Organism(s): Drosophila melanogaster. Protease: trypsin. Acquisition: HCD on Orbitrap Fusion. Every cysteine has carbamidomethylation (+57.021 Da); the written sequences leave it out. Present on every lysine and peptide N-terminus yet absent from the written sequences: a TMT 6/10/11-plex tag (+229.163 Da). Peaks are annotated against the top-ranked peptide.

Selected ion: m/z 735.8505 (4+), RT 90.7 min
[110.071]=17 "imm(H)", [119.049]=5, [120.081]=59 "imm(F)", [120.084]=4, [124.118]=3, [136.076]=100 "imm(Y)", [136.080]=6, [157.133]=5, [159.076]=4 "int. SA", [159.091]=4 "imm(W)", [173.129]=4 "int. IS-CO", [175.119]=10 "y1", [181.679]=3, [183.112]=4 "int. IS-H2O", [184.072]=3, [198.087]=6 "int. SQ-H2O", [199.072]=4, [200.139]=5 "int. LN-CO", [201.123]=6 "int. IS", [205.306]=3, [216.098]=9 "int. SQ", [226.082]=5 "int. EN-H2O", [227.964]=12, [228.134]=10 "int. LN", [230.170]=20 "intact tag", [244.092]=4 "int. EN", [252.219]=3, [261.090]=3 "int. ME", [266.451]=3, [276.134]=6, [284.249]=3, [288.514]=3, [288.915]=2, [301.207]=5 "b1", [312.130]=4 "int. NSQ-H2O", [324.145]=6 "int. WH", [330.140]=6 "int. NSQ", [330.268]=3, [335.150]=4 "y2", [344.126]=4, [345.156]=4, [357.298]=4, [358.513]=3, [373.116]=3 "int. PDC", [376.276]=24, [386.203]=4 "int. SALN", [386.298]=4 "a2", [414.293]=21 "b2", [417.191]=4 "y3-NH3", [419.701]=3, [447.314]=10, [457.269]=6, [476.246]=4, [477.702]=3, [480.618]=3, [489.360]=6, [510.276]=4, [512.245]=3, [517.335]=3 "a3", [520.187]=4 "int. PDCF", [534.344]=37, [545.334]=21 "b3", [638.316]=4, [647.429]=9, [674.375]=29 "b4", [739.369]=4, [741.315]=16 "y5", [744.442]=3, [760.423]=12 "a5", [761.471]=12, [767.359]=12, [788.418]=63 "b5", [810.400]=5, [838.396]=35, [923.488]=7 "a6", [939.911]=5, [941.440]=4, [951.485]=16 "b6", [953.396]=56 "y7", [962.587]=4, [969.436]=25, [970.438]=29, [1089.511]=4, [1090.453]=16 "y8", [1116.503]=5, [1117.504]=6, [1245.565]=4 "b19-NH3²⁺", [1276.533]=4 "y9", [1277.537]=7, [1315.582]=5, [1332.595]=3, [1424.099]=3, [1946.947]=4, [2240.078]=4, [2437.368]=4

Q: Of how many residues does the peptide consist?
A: 22 residues in total.

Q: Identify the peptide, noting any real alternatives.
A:
- AIMENYISALNSQWHPDCFVCR, almost certain

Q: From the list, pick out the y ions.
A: y1, y2, y5, y7, y8 and y9.